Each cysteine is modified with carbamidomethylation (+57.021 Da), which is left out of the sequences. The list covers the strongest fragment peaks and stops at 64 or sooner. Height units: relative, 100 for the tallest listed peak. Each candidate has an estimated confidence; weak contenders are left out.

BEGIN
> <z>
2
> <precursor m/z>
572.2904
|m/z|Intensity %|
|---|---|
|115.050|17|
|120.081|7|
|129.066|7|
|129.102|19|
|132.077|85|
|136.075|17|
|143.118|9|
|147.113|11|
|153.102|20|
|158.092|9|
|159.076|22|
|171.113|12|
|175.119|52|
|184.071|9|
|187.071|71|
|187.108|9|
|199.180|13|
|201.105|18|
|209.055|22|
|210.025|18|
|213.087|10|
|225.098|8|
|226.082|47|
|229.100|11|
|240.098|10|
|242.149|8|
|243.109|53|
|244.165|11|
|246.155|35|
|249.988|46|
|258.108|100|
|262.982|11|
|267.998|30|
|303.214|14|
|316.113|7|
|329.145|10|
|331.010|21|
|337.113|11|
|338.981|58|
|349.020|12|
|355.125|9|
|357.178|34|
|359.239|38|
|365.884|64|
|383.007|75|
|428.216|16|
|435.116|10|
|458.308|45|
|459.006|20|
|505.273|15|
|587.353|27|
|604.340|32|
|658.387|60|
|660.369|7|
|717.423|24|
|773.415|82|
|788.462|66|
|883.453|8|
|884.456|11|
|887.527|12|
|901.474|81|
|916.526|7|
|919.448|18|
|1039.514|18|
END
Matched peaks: y1 +R (175.119); y2 +A (246.155); y3 +L (359.239); y4 +V (458.308); y5 +E (587.353); y6 +A (658.387); y7 +D (773.415); y8 +Q (901.474); b2 +NQ (243.109); y1-NH3 (158.092); b2-H2O (225.098); b2-NH3 (226.082); int. DAE (316.113)
First choice: NQQDAEVLAR
Certainty: 99%
Modified residues: none; Molecular formula: C46H78N16O18; Precursor mass error: -1.5 ppm; Residues the ladder does not order: N1-Q2

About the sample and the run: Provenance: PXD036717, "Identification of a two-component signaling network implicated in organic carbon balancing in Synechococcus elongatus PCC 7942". The biological material was derived from Synechococcus elongatus PCC 7942 = FACHB-805. Sample conditions: strain: PCC 7942; material: cells; genotype: sucrose export strain (CscB-SPS); extract: streptavidin-enriched biotinylated proteins; comparison: RpaA-APEX2 bait versus parent strain without fusion. The digestion used trypsin. Recorded on Q Exactive. Fragment m/z values are singly charged equivalents where a charge could be assigned, and as recorded otherwise.